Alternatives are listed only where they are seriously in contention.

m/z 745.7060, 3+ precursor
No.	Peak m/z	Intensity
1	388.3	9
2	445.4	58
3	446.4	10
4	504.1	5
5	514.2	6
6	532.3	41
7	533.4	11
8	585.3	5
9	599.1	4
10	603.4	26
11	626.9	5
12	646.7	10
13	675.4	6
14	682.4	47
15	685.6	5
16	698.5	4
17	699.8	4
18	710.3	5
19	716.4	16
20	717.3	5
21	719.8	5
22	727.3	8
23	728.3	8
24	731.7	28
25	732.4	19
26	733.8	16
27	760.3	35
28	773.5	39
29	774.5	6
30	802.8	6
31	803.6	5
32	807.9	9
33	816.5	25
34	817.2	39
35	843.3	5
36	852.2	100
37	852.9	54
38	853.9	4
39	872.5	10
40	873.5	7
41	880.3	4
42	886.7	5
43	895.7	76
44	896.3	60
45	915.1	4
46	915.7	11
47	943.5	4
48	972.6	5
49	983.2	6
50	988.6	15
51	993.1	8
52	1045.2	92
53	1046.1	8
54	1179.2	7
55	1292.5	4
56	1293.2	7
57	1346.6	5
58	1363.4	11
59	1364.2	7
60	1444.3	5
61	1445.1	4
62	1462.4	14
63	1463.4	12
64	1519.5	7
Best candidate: SGETEDNFIADLAVGLASGQIK
Confidence: almost certain, 99%
Modifications: none
Molecular formula: C96H155N25O36
Calculated monoisotopic mass: 2234.1067 Da
Matched intensity: 70%
Cleavages seen: 12 of 21
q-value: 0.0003
Precursor neutral mass: 2234.096 Da
Ion assignments: b17²⁺ = 852.2; b21²⁺ = 1045.2; b18²⁺ = 895.7; y4 = 445.4; b13²⁺ = 682.4; y5 = 532.3; b16²⁺ = 817.2; y8 = 773.5; b15²⁺ = 760.3; b14²⁺ = 731.7; y6 = 603.4; y7 = 716.4; b20²⁺ = 988.6; b13 = 1363.4; b19-H2O²⁺ = 915.7; y5 13C = 533.4; y4 13C = 446.4; b12²⁺ = 646.7; y9 = 872.5; y3 = 388.3; b16-H2O²⁺ = 807.9; y9 13C = 873.5; b13 13C = 1364.2; b15 = 1519.5; y5-H2O = 514.2; y8 13C = 774.5; y7 13C = 717.3; b17-H2O²⁺ = 843.3; y6-H2O = 585.3; b5 = 504.1; y7-H2O = 698.5; b8 = 880.3; y10 = 943.5; b12 = 1292.5

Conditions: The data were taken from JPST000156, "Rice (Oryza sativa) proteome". Organism: Oryza sativa. Conditions of this sample: material: undifferentiated cultured cells; extract: tryptic digest; fraction: IEF fraction 1. Protein cleavage by trypsin. Mass spectrometer used: LTQ Orbitrap. The fragment scans are low resolution (about ±0.5 m/z).